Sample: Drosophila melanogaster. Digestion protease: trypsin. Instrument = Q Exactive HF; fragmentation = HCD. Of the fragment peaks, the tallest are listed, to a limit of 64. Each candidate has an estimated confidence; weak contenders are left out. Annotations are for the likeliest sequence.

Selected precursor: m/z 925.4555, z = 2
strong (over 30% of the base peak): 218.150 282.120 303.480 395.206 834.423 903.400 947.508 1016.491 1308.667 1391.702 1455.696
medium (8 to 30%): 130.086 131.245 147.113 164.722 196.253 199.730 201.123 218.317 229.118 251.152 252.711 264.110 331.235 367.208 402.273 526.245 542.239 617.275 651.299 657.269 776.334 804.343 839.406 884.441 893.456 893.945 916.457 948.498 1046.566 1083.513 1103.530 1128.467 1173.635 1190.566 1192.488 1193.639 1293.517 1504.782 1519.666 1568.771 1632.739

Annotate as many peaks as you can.
147.11 [y1+ +K], 218.15 [y2+ +A], 331.24 [y3+ +I], 402.27 [y4+ +A], 834.42 [y8+], 947.51 [y9+ +I], 1046.57 [y10+ +V], 1193.64 [y11+ +F], 1308.67 [y12+ +D], 1455.70 [y13+ +M[Oxidation]], 1568.77 [y14+ +I], 282.12 [b3+ +SGH], 395.21 [b4+ +I], 542.24 [b5+ +M[Oxidation]], 657.27 [b6+ +D], 804.34 [b7+ +F], 903.40 [b8+ +V], 1016.49 [b9+ +I], 1103.53 [b10+ +S], 1190.57 [b11+ +S], 1519.67 [b14+ +EEA], 1632.74 [b15+ +I], 130.09 [y1-NH3+], 201.12 [y2-NH3+], 1391.70 [y13-CH4SO+], 264.11 [b3-H2O+], 839.41 [b8-CH4SO+], 651.30 [b12-H2O++], 367.21 [a4+], 893.46 [prec-CH4SO++], 916.46 [prec-H2O++], 251.15 [int(HI)]

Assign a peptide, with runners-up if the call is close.
SGHIM[Oxidation]DFVISSEEAIAK
Certainty: 0.99

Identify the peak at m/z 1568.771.
For m/z 1568.771, the assignment is y14+: the last 14 residues (IMDFVISSEEAIAK), charge 1+.

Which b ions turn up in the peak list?
b3, b4, b5, b6, b7, b8, b9, b10, b11, b14 and b15.